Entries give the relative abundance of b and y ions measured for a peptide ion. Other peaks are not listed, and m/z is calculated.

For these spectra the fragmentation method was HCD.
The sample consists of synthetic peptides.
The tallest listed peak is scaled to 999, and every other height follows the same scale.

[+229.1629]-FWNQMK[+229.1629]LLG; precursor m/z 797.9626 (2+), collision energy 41
377.239 999 b1
563.318 320 b2
647.363 450 b6++
659.465 230 y4
677.361 410 b3
703.905 130 b7++
760.447 30 b8++
790.506 220 y5
805.419 559 b4
918.564 100 y6
936.460 320 b5
1032.607 140 y7
1218.687 110 y8

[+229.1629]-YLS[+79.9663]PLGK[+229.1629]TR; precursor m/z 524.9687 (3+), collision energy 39
175.119 200 y1
276.167 30 y2
345.727 150 y4++
393.234 240 b1
402.269 30 y5++
450.795 999 y6++
506.318 120 b2
690.446 60 y4
803.530 20 y5
900.583 20 y6

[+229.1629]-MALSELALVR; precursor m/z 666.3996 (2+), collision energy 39
175.119 999 y1
274.187 60 y2
361.211 579 b1
387.271 50 y3
432.248 340 b2
458.309 60 y4
545.332 290 b3
571.393 330 y5
632.364 180 b4
700.435 50 y6
761.406 859 b5
787.467 230 y7
874.491 480 b6
900.551 170 y8
945.528 849 b7
971.588 729 y9
1058.612 250 b8

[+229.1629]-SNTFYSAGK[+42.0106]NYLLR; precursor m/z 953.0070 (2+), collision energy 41
175.119 999 y1
288.203 150 y2
317.202 470 b1
401.287 140 y3
431.245 360 b2
532.293 559 b3
564.350 140 y4
678.393 70 y5
679.361 559 b4
842.425 400 b5
905.520 60 y7
929.457 340 b6
976.557 90 y8
1000.494 130 b7
1057.515 190 b8
1063.589 140 y9
1226.653 110 y10
1227.621 60 b9

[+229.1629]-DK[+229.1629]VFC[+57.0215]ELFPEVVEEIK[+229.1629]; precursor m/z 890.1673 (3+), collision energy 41
345.197 90 b1
351.731 50 b2++
376.276 350 y1
401.265 80 b3++
474.800 120 b4++
489.360 220 y2
554.815 300 b5++
618.402 160 y3
619.336 999 b6++
675.878 340 b7++
702.455 70 b2
747.445 220 y4
749.412 100 b8++
801.523 60 b3
846.513 150 y5
862.460 20 b10++
945.582 60 y6
948.592 40 b4
1074.624 30 y7
1108.623 30 b5
1171.677 90 y8
1237.665 110 b6
1318.746 10 y9
1350.749 40 b7
1497.818 20 b8

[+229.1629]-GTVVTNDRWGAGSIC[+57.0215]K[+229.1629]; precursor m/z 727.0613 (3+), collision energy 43
268.657 30 y2++
287.192 390 b1
325.199 20 y3++
376.276 589 y1
388.239 819 b2
487.308 999 b3
536.306 659 y2
536.801 110 b8++
586.376 579 b4
632.345 220 y9++
649.390 160 y3
658.351 20 b10++
687.424 190 b5
722.381 20 b12++
736.422 100 y4
765.897 40 b13++
793.444 200 y5
797.404 30 y12++
801.467 90 b6
846.938 40 y13++
864.481 70 y6
902.454 20 b15++
916.494 210 b7
921.503 190 y7
1107.582 170 y8

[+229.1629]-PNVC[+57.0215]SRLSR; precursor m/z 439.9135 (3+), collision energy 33
175.119 579 y1
262.151 120 y2
266.172 60 y4++
309.688 110 y5++
375.235 260 y3
389.703 70 y6++
441.266 999 b2
472.253 220 b6++
496.259 110 y8++
528.795 50 b7++
540.334 470 b3
572.311 470 b8++
618.368 50 y5
700.365 40 b4